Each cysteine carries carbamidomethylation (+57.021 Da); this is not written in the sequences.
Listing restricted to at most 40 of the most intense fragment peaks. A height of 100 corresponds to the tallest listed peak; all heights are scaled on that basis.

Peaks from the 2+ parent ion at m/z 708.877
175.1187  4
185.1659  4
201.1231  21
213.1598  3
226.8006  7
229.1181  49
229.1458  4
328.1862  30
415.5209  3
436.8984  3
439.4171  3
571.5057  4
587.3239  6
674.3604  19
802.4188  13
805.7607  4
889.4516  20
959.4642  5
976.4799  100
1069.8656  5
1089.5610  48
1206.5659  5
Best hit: DLVISSQSGNQLR
Confidence: firm, 99%
Modified residues: none
Calculated mass: 1415.7369 Da
Intensity explained: 90%
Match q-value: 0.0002
Observed mass: 1415.739 Da
Residues the ladder does not order: D1-L2, G9-L12
Ions assigned:
- y(1), 175.1187
- internal-LV-28, 185.1659
- a(2), 201.1231
- internal-LV, 213.1598
- b(2), 229.1181
- b(3), 328.1862
- y(5), 587.3239
- y(6), 674.3604
- y(7), 802.4188
- y(8), 889.4516
- y(9)-17, 959.4642
- y(9), 976.4799
- y(10), 1089.5610

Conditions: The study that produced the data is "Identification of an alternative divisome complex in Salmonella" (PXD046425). Sample species: Salmonella enterica subsp. enterica serovar Typhimurium str. SL1344. NP-40 solubilised membranes; immunoprecipitation with anti-PBP3 or anti-FLAG; short SDS-PAGE, gel slices, robotic in-gel trypsin digestion, pooled per sample; nanoLC C18 60–90 min gradient, Orbitrap Exploris 240 positive DDA top20 HCD. The sample: strain: SL1344; material: membrane protein pull-down; genotype: deletion of PBP3SAL; medium: LB pH 4.6; time: mid-exponential phase; extract: NP-40 solubilised membrane proteins. Protease: trypsin. Analysis was carried out on Orbitrap Exploris 240.